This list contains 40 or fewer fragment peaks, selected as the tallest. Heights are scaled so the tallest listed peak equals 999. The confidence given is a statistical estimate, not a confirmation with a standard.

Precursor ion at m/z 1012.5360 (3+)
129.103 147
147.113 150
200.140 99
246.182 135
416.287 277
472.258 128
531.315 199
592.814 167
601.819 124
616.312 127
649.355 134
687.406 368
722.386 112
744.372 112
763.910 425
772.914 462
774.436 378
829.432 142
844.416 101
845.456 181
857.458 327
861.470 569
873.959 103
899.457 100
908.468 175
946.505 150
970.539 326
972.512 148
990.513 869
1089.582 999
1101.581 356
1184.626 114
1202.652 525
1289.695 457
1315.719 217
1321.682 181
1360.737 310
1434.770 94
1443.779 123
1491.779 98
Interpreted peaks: 147.113: y(1) | 246.182: y(2) | 416.287: y(4) | 531.315: y(5) | 687.406: y(7) | 774.436: y(8) | 861.470: y(9) | 990.513: y(10) | 1089.582: y(11) | 1289.695: y(13) | 1360.737: y(14) | 1491.779: y(15) | 616.312: b(5) | 744.372: b(6) | 857.458: b(7) | 970.539: b(8) | 1101.581: b(9) | 601.819: b(10)++ | 1315.719: b(11) | 1443.779: b(12) | 722.386: b(12)++ | 772.914: b(13)++ | 873.959: b(15)++ | 129.103: y(1)-H2O | 1184.626: b(10)-H2O | 592.814: b(10)-H2O++ | 649.355: b(11)-H2O++ | 763.910: b(13)-H2O++ | 829.432: b(14)-H2O++ | 908.468: b(16)-H2O++
Interpretation: KMVEQQILMTLQTMASLVESSGVDGLVK
Est. probability: 50%
Other possibilities: KMVEQQILMTLQTMASIVESSGVDGLVK - 50%
The sequence fits with Ile and with Leu.
Measured neutral mass: 3034.586 Da

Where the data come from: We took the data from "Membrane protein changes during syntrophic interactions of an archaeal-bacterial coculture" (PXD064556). Species in the dataset: Nitratidesulfovibrio vulgaris str. Hildenborough and Methanococcus maripaludis S2. Sample details: treatment: monoculture; material: whole cells; medium: CCMA medium, anaerobic, 37 °C; time: stationary phase. Digestion of the proteins employed trypsin. Instrument = Orbitrap Exploris 480; fragmentation = HCD.